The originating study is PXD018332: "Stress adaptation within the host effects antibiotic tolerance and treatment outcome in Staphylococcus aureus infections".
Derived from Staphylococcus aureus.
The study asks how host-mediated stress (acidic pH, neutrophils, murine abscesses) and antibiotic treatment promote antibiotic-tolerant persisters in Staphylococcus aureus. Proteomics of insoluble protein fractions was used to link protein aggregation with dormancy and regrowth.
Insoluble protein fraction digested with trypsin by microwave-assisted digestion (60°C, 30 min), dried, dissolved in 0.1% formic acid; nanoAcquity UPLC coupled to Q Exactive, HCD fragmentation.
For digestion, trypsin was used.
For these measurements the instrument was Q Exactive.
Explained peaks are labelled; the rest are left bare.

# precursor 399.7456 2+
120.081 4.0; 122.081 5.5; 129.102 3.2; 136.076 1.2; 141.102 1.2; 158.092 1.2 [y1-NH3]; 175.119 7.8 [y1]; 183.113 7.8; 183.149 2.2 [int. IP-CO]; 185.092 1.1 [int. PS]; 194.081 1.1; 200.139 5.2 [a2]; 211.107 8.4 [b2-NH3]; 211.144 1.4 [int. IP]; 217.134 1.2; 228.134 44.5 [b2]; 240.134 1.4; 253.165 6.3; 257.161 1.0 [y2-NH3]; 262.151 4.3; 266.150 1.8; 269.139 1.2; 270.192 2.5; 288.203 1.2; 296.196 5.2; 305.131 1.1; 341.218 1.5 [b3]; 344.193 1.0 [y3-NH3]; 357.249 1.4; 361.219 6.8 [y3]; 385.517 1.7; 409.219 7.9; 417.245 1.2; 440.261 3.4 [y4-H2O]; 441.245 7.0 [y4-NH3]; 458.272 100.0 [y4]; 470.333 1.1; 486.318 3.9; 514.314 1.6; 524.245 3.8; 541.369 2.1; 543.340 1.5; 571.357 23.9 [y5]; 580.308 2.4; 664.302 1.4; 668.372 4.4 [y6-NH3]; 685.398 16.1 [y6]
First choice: LNIPSVR
Match confidence: firm, 99%
Other candidates: none found
Mods: none
Elemental formula: C35H63N11O10
Calculated monoisotopic mass: 797.4759 Da
Precursor mass error: +0.9 ppm
Explained intensity: 75%
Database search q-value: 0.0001
Protein match: GTP cyclohydrolase 1 type 2 homolog (SAV1559, P67272)
Protein positions: 261-267
Protein's organism: Staphylococcus aureus
Neutral mass: 797.477 Da
Order taken from the database: S5-V6